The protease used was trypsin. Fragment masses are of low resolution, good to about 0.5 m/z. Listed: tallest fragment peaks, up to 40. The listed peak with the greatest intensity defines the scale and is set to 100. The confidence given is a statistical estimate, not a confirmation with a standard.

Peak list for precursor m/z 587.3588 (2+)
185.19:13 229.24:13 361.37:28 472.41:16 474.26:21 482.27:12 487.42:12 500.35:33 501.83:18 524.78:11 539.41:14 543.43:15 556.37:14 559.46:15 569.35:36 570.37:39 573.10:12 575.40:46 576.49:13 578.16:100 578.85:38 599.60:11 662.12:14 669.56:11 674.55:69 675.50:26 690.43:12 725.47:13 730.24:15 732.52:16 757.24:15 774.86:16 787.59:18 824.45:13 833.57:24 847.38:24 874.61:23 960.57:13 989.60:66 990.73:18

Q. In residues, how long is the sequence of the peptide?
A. The peptide is 11 residues long.

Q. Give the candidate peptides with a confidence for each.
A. ALDSLVTITLK
Confidence in the match: 99%

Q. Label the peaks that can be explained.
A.
mz,ion
185.19,b2
361.37,y3
474.26,y4
482.27,b5-H2O
500.35,b5
575.40,y5
576.49,y5 iso1
578.16,precursor-H2O++
674.55,y6
675.50,y6 iso1
787.59,y7
874.61,y8
989.60,y9
990.73,y9 iso1

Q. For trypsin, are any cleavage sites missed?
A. No.

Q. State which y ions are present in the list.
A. y3, y4, y5, y6, y7, y8 and y9.

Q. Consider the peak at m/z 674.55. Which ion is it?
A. For m/z 674.55, the assignment is y6: the last 6 residues (VTITLK), charge 1+.

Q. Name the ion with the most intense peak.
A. Assignment for m/z 578.16: precursor-H2O++, i.e. the whole peptide after loss of water.